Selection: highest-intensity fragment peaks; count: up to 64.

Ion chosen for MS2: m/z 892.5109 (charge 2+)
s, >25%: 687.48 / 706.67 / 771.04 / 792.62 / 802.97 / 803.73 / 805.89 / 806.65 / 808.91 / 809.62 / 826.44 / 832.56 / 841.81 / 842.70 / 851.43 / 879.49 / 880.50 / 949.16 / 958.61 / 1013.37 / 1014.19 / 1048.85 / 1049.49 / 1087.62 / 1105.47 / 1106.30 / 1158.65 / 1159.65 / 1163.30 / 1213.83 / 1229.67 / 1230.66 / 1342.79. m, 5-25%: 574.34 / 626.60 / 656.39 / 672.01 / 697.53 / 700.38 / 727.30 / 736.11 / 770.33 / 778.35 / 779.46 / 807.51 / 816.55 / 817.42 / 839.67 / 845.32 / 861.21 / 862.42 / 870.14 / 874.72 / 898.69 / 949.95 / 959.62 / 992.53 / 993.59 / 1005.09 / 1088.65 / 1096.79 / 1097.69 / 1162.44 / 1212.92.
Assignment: SLLQLAAEAAELAEKAR, probability 99%
PTMs: none; Bonds covered: 10 of 16; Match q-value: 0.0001; Precursor neutral mass: 1783.007 Da; Stretches of unproven order: S1-L2, A13-R17
Peak assignments: 574.34 is y5; 687.48 is y6; 816.55 is y7; 958.61 is y9; 1087.62 is y10; 1158.65 is y11; 1229.67 is y12; 1342.79 is y13; 672.01 is y13 2+; 736.11 is y14 2+; 792.62 is y15 2+; 697.53 is b7; 826.44 is b8; 1097.69 is b11; 879.49 is b9-H2O; 817.42 is y7 isotope; 959.62 is y9 isotope; 1088.65 is y10 isotope; 1159.65 is y11 isotope; 1230.66 is y12 isotope

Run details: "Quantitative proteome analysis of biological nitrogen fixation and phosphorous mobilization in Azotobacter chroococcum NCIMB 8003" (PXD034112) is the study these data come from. Enzyme: trypsin. These are CID spectra acquired on Orbitrap Fusion. Fragment m/z values are accurate only to about 0.5.